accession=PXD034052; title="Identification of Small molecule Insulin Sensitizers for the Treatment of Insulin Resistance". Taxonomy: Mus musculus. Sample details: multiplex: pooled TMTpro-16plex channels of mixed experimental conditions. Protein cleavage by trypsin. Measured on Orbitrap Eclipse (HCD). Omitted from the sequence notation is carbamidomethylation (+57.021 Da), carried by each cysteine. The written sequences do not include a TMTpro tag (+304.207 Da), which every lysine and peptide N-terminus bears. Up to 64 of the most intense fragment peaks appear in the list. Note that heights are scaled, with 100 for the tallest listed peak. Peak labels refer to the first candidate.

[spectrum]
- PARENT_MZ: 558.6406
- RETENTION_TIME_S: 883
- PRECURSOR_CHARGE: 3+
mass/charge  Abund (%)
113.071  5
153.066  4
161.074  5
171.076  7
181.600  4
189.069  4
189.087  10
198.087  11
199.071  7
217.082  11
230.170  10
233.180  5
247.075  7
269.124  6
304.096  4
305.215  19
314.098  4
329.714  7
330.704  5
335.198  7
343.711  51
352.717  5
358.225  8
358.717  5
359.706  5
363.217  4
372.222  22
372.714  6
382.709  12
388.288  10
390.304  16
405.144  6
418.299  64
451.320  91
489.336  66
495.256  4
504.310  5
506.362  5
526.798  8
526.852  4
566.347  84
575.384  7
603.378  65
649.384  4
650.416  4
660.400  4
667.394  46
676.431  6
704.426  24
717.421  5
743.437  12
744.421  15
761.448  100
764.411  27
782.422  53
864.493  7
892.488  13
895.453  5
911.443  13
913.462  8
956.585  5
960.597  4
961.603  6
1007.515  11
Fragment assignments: int GM-CO 161.074 | int GM 189.069 | int DT-CO 189.087 | int DT-H2O 199.071 | int DT 217.082 | int MD 247.075 | int GMD 304.096 | tag ion 305.215 | y4-H2O²⁺ 382.709 | a1 390.304 | int TGMD 405.144 | b1 418.299 | y1 451.320 | b2 489.336 | y2 566.347 | a3 575.384 | b3 603.378 | y3-H2O 649.384 | y3 667.394 | a4 676.431 | b4 704.426 | b5-H2O 743.437 | b5-NH3 744.421 | b5 761.448 | y4-H2O 764.411 | y4 782.422 | a6 864.493 | b6 892.488 | y5-H2O 895.453 | y5 913.462 | b7 1007.515
Best match: IANTGMDTDK
Reliability: 99%
Lower-ranked matches: n/a
PTMs: only the fixed ones; Calculated mass: 1672.8951 Da; Precursor mass error: +2.9 ppm; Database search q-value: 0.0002; Protein match: T-complex protein 1 subunit beta (Cct2, P80314); Protein positions: 239-248; Measured neutral mass: 1672.900 Da; Termini: one end was not made by the enzyme